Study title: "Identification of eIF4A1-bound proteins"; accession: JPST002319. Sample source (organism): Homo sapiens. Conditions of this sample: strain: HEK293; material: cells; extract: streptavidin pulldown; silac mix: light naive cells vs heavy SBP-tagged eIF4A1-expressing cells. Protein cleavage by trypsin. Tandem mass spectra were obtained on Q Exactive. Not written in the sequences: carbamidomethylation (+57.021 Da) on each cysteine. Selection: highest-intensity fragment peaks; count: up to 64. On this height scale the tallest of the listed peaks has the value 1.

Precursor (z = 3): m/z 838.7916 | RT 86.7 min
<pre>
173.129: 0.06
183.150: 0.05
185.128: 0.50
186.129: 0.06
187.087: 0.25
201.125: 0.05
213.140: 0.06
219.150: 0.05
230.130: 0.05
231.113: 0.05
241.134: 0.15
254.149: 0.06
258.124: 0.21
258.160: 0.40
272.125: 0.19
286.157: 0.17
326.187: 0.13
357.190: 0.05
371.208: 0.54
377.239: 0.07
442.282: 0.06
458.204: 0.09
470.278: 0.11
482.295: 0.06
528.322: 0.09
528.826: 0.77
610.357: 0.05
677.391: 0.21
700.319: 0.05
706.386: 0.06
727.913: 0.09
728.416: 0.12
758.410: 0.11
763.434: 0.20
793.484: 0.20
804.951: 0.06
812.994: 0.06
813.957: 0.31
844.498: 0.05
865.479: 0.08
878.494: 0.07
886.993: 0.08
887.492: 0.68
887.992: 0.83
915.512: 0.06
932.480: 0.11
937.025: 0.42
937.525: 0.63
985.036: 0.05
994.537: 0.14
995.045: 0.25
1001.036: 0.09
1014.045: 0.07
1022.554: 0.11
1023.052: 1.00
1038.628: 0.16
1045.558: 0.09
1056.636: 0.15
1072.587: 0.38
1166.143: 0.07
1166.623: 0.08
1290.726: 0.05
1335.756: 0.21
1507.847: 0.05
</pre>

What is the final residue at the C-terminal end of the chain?
R (arginine).

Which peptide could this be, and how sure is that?
LAWVGDVFTATPAEPR[Label:13C(6)15N(4)]PLTSPLR[Label:13C(6)15N(4)] (prob. 99%)

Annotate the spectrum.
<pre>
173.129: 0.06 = none
183.150: 0.05 = none
185.128: 0.50 = b_2
186.129: 0.06 = b_2 M+1
187.087: 0.25 = none
201.125: 0.05 = none
213.140: 0.06 = none
219.150: 0.05 = none
230.130: 0.05 = int(AW-CO)
231.113: 0.05 = none
241.134: 0.15 = none
254.149: 0.06 = none
258.124: 0.21 = int(AW)
258.160: 0.40 = int(WV-CO)
272.125: 0.19 = int(VGD)
286.157: 0.17 = int(WV)
326.187: 0.13 = none
357.190: 0.05 = int(AWV)
371.208: 0.54 = b_3
377.239: 0.07 = none
442.282: 0.06 = a_4
458.204: 0.09 = int(WVGD)
470.278: 0.11 = b_4
482.295: 0.06 = y_4
528.322: 0.09 = none
528.826: 0.77 = y_9^2+
610.357: 0.05 = none
677.391: 0.21 = y_12^2+
700.319: 0.05 = none
706.386: 0.06 = none
727.913: 0.09 = y_13^2+
728.416: 0.12 = y_13^2+ M+1
758.410: 0.11 = none
763.434: 0.20 = y_14^2+
793.484: 0.20 = y_7
804.951: 0.06 = y_15-H2O^2+
812.994: 0.06 = none
813.957: 0.31 = y_15^2+
844.498: 0.05 = none
865.479: 0.08 = none
878.494: 0.07 = y_16-H2O^2+
886.993: 0.08 = none
887.492: 0.68 = y_16^2+
887.992: 0.83 = y_16^2+ M+1
915.512: 0.06 = none
932.480: 0.11 = none
937.025: 0.42 = y_17^2+
937.525: 0.63 = y_17^2+ M+1
985.036: 0.05 = none
994.537: 0.14 = y_18^2+
995.045: 0.25 = y_18^2+ M+1
1001.036: 0.09 = none
1014.045: 0.07 = y_19-H2O^2+
1022.554: 0.11 = none
1023.052: 1.00 = y_19^2+
1038.628: 0.16 = y_9-H2O
1045.558: 0.09 = none
1056.636: 0.15 = y_9
1072.587: 0.38 = y_20^2+
1166.143: 0.07 = none
1166.623: 0.08 = none
1290.726: 0.05 = none
1335.756: 0.21 = y_12-H2O
1507.847: 0.05 = y_14-H2O
</pre>